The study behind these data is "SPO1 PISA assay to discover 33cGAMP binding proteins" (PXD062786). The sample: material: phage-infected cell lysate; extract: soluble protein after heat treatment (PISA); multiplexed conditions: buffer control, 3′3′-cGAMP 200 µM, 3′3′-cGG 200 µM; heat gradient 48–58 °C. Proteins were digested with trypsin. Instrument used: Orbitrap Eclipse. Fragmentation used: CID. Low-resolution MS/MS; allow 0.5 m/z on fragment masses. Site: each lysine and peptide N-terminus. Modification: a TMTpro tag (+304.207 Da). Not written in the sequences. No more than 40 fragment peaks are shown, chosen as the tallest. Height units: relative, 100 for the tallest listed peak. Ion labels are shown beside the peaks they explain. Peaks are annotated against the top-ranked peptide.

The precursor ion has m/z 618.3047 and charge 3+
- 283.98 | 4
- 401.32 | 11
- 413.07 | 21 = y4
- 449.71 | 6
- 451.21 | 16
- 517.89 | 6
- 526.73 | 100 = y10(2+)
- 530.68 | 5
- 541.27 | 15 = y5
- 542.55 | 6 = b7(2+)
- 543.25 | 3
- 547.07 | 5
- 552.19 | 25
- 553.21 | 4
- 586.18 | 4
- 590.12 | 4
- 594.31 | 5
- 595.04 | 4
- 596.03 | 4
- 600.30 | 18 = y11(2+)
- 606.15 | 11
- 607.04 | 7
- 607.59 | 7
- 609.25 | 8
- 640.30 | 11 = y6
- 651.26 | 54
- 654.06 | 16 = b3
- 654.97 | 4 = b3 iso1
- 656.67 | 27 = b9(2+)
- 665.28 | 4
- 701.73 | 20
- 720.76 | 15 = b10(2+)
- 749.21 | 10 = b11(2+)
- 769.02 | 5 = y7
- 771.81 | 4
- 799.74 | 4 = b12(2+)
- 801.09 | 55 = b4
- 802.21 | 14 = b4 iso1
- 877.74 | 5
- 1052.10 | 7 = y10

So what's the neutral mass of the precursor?
Neutral mass = 3 × (m/z − 1.00728) = 1851.892 Da.

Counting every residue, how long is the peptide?
It contains 14 residues.

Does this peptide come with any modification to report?
No, none to report.

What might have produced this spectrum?
DAYFPGEEVQGTVH, probability 99%

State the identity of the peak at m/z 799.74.
mz=799.74; ion=b12(2+); description=the first 12 residues (DAYFPGEEVQGT), charge 2+

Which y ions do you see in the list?
y4, y5, y6, y7, y10 and y11.

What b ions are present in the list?
b3, b4, b7, b9, b10, b11 and b12.